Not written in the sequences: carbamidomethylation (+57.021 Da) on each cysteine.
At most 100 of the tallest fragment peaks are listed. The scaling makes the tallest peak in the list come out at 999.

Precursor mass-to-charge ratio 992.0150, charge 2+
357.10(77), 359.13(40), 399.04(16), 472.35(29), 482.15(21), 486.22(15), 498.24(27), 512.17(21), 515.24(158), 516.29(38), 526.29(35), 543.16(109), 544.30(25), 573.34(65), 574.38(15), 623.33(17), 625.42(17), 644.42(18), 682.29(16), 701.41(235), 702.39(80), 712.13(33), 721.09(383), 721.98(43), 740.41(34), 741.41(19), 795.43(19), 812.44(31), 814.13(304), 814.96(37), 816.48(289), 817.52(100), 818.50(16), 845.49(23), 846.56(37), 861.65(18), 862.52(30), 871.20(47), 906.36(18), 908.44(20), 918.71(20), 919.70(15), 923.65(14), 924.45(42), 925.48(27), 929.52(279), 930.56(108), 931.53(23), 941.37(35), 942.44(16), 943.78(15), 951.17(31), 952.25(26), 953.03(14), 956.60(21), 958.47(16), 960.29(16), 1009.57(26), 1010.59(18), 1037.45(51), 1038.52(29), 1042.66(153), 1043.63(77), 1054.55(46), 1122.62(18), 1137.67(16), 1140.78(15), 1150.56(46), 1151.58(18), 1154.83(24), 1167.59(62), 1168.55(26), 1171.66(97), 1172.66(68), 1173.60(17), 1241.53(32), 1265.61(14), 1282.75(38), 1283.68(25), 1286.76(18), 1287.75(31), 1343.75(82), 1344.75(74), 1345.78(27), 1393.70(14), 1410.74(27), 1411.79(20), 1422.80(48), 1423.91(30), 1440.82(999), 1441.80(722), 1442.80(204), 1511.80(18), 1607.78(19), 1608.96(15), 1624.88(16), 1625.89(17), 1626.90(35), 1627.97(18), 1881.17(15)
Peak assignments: 1440.82 = y14, 1441.80 = y14 M+1, 721.09 = y14++, 814.13 = y15++, 816.48 = y8, 929.52 = y9, 701.41 = y7, 515.24 = a4, 1042.66 = y10, 543.16 = b4, 930.56 = y9 M+1, 817.52 = y8 M+1, 1171.66 = y11, 1343.75 = y13, 702.39 = y7 M+1, 1043.63 = y10 M+1, 357.10 = b3, 1344.75 = y13 M+1, 1172.66 = y11 M+1, 573.34 = y5, 1167.59 = b10, 1037.45 = b9-NH3, 1422.80 = y14-H2O, 871.20 = y16++, 1054.55 = b9, 1150.56 = b10-NH3, 924.45 = b8-NH3, 359.13 = y3, 526.29 = b4-NH3, 1626.90 = y15, 941.37 = b8, 812.44 = b7, 1423.91 = y14-H2O M+1, 472.35 = y4, 1038.52 = b9-NH3 M+1, 925.48 = b8-NH3 M+1, 1410.74 = b13, 1168.55 = b10 M+1, 544.30 = b4 M+1, 1411.79 = b13 M+1, 644.42 = y6, 1151.58 = b10-NH3 M+1, 1627.97 = y15 M+1, 942.44 = b8 M+1, 574.38 = y5 M+1
Interpretation: IENWPGDEIIDGATLALR
Probability correct: 99%
Other possibilities: none close
Explained intensity: 79%; Bond coverage: 13 of 17; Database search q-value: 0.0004; From protein: Thioredoxin reductase (trxB, Q601C1); Protein positions: 47-64; Observed mass: 1982.015 Da; Stretches of unproven order: I1-E2, G6-D7, A16-R18

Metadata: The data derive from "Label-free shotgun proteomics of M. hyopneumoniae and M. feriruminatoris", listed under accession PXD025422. The study covers Mesomycoplasma hyopneumoniae 232 and Mycoplasma feriruminatoris. Digestion was done with trypsin. Acquired on LTQ Orbitrap Velos with CID. Low-resolution MS/MS; allow 0.5 m/z on fragment masses.